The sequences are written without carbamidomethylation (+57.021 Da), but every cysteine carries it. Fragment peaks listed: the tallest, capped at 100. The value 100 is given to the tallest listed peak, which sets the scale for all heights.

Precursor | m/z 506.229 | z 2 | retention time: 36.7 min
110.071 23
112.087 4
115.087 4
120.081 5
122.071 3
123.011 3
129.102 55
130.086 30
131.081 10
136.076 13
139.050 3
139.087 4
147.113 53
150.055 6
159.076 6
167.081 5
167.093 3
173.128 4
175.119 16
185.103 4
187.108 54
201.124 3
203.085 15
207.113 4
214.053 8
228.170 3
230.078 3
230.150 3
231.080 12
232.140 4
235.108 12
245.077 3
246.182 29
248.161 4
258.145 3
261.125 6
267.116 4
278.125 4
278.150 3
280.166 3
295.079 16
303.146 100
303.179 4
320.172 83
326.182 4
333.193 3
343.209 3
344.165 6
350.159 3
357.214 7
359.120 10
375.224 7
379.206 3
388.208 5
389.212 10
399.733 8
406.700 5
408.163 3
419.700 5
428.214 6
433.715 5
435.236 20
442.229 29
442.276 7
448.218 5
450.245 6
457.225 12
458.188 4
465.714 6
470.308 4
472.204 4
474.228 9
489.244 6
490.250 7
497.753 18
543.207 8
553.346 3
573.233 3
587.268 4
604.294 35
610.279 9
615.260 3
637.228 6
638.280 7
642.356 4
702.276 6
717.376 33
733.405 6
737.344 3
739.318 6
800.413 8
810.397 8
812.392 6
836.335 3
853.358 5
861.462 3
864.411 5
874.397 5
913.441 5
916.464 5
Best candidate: M(ox)M(ox)INDEVK
Match confidence: secure, 99%
Runners-up: none close
Molecular formula: C40H70N10O16S2
Explained intensity: 34%
Bond coverage: 7 of 7
Interpreted peaks:
129.102	y1-H2O
130.086	y1-NH3
147.113	y1
228.170	y2-H2O
231.080	b2-CH4SO
246.182	y2
295.079	b2
344.165	b3-CH4SO
357.214	y3-H2O
359.120	int. NDE
375.224	y3
408.163	b3
458.188	int. NDEV
472.204	int. INDE
474.228	prec-CH4SO^2+
490.250	y4
573.233	b5-CH4SO
587.268	y5-NH3
604.294	y5
637.228	b5
702.276	b6-CH4SO
717.376	y6
800.413	y7-CH4SO
864.411	y7

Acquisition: The protein sample was treated with trypsin for digestion. The mass spectrometer used was Orbitrap Exploris 480, with HCD as the fragmentation method.